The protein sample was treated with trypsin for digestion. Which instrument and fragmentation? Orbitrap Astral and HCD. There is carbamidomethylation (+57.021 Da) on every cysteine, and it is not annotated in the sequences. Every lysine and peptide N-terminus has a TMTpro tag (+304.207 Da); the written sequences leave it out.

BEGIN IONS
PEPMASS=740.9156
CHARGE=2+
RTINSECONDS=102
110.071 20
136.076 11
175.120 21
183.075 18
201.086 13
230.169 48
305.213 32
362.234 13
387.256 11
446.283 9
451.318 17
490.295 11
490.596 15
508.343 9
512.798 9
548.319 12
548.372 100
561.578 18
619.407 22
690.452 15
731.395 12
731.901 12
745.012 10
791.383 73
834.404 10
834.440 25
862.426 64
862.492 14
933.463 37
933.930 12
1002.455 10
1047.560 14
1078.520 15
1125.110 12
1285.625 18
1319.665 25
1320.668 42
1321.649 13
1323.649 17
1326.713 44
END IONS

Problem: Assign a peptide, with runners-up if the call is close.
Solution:
#1 GQEGDAAPK	99%

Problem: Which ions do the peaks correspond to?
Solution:
m/z 305.21: tag ion
m/z 362.23: b(1)
m/z 451.32: y(1)
m/z 490.30: b(2)
m/z 548.37: y(2)
m/z 619.41: y(3)
m/z 690.45: y(4)
m/z 731.90: p-H2O²⁺
m/z 791.38: b(5)
m/z 862.43: b(6)
m/z 862.49: y(6)
m/z 933.46: b(7)

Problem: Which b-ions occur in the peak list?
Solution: b1, b2, b5, b6 and b7.

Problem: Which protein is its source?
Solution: Periaxin (PRX, Q9BXM0), residues 1392 to 1400.

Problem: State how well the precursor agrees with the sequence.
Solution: Error -0.8 ppm vs. calculated m/z 740.9162.

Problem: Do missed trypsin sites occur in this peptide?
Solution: It has none.